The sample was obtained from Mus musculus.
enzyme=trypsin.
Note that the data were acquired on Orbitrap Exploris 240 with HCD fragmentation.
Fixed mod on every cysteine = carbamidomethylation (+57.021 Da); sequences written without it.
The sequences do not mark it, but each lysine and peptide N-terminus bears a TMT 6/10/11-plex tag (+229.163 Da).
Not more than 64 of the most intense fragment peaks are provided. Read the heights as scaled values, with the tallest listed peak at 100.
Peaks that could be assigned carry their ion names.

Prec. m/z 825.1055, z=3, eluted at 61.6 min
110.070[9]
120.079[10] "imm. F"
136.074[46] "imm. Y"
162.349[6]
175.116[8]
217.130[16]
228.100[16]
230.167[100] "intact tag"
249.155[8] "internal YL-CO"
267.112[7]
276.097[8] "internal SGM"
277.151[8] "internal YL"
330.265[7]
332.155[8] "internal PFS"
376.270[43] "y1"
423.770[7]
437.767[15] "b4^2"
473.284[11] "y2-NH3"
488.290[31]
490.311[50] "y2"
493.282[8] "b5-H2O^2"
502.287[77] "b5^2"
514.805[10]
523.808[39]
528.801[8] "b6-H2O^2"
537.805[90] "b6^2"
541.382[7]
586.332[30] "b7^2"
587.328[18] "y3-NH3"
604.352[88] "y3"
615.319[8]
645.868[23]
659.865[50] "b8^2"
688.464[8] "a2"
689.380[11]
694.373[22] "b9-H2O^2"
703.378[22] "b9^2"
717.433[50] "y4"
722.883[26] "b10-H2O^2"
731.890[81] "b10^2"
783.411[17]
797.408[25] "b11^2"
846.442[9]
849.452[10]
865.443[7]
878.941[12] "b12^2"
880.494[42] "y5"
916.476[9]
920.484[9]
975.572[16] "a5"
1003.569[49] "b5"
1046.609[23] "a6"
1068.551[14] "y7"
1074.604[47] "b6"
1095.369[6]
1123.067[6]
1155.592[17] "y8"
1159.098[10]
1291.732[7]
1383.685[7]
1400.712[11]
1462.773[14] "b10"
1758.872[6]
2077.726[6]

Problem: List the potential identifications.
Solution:
  EKGTEAPFSGMYLNNK	0.98

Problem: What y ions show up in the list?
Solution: y1, y2, y3, y4, y5, y7 and y8.

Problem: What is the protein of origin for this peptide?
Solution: Methionine-R-sulfoxide reductase B2, mitochondrial (Msrb2, Q78J03), residues 61 to 76.